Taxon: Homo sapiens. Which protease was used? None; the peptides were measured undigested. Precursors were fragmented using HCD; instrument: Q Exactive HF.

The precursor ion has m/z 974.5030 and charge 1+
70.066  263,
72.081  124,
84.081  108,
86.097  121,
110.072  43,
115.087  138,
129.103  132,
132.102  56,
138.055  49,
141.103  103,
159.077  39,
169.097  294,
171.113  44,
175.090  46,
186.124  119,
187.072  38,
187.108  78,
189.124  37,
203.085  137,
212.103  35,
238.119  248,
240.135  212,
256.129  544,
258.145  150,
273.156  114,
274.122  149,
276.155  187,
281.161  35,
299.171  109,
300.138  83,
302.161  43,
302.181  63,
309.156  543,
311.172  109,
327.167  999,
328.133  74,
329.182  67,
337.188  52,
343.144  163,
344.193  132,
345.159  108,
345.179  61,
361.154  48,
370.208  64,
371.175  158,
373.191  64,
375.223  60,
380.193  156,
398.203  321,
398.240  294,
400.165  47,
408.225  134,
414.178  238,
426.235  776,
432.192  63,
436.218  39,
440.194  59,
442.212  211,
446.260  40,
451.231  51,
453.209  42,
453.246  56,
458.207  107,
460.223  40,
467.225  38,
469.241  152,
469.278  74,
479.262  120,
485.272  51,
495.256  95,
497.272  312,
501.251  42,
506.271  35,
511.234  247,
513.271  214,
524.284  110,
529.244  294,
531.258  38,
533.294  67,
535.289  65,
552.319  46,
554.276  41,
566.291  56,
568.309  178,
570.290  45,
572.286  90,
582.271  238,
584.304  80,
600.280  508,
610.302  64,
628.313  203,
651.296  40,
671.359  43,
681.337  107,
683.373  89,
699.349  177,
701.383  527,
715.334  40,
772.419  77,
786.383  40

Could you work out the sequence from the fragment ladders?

For precursor m/z 974.5030 and charge 1+: neutral mass 973.496 Da.

y ions read from the C-terminal end; the starting point is water plus a proton (19.018):
y1 132.102: +113.084 = L/I
y2 189.124: +57.022 = G
y3 276.155: +87.031 = S
y4 375.223: +99.068 = V
y5 446.260: +71.037 = A
y6 533.294: +87.034 = S
y8 701.383: +168.089 = a gap, perhaps A + P
y9 772.419: +71.036 = A
What remains between the final y ion and the whole peptide (MH+)? 202.08 = a gap, perhaps A + M, or C + V, or T + T

b-ion ladder, read starting at the N-terminus, from a single proton (1.007):
b2 203.085: +202.078 = a gap, perhaps A + M, or C + V, or D + S, or T + T
b3 274.122: +71.037 = A
b4 371.175: +97.053 = P
b5 442.212: +71.037 = A
b6 529.244: +87.032 = S
b7 600.280: +71.036 = A
b8 699.349: +99.069 = V
b9 786.383: +87.034 = S
Last b ion to whole peptide (MH+, less water): 170.11 = a gap, perhaps A + V, or G + L/I

These steps get as far as {202.078}APASAVSGL, leaving the gaps open. Leu and Ile weigh the same, so both are written L.

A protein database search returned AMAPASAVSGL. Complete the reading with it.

AM accounts for the 202.078 gap (calc. 202.078).
Calculated mass 973.490 Da; observed 973.496 Da.

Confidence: 0.99
Labelled peaks:
327.167 int. APAS
426.235 int. PASAV
256.129 int. PAS
701.383 y8
600.280 b7
529.244 b6
70.066 imm P
238.119 int. PAS-H2O
511.234 b6-H2O
582.271 b7-H2O
513.271 int. PASAVS
240.135 int. APA
442.212 b5
276.155 y3
699.349 b8
371.175 b4
258.145 y3-H2O
274.122 b3
203.085 b2
72.081 imm V
86.097 imm L/I
681.337 b8-H2O
572.286 a7
683.373 y8-H2O
300.138 int. MAP
772.419 y9
533.294 y6
329.182 int. ASAV
345.179 int. SAVS
375.223 y4
132.102 y1
175.090 a2
171.113 y2-H2O
671.359 a8
501.251 a6
446.260 y5
786.383 b9
189.124 y2